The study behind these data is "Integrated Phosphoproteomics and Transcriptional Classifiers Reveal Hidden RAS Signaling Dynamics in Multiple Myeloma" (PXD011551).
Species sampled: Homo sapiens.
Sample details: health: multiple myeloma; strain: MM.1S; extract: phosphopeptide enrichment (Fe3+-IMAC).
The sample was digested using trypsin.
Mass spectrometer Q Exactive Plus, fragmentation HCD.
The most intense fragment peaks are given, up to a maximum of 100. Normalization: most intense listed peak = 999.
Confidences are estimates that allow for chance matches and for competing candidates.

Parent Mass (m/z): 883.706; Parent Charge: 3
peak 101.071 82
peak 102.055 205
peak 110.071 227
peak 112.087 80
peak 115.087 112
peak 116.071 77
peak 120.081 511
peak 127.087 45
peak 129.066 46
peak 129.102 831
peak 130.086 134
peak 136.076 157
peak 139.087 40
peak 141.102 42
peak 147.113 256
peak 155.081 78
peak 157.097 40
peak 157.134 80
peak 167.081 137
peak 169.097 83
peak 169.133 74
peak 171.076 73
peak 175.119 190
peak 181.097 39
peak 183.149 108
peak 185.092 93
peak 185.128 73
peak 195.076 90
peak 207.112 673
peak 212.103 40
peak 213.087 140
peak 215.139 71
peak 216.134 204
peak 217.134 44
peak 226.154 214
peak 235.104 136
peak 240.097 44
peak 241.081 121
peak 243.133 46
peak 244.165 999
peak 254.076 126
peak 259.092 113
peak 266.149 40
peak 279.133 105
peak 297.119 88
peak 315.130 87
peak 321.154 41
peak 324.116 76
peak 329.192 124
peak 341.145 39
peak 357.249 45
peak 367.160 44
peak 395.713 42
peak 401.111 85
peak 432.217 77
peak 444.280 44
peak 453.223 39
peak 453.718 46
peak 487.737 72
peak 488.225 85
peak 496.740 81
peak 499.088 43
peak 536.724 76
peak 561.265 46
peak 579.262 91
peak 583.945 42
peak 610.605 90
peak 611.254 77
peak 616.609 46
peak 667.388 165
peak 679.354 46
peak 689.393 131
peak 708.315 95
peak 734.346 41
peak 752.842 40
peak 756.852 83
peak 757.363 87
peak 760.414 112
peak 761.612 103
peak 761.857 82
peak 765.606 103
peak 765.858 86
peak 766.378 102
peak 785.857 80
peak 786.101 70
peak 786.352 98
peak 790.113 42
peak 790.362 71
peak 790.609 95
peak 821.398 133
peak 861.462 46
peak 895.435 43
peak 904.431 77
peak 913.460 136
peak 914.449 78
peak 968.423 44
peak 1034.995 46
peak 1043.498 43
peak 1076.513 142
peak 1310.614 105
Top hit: SFSKEELM(ox)S(ph)S(ph)DLEETAGSTSIPK (prob. 0.90)
Monoisotopic mass: 2648.0853 Da | Bonds covered: 12 of 22 | Organism: Homo sapiens | Neutral mass: 2648.096 Da | Residues whose order the peaks leave open: S1-F2, S3-E5, S9-E14, G17-T19
Fragment assignments: 244.165 -> y2 | 129.102 -> y1-H2O | 207.112 -> a2 | 120.081 -> F immonium | 147.113 -> y1 | 226.154 -> y2-H2O | 102.055 -> E immonium | 235.104 -> b2 | 130.086 -> y1-NH3 | 821.398 -> b7 | 689.393 -> y7 | 760.414 -> y8 | 708.315 -> b6 | 579.262 -> b5 | 432.217 -> b4-H2O | 904.431 -> b8-CH4SO | 861.462 -> y9 | 561.265 -> b5-H2O | 357.249 -> y3 | 968.423 -> b8 | 444.280 -> y4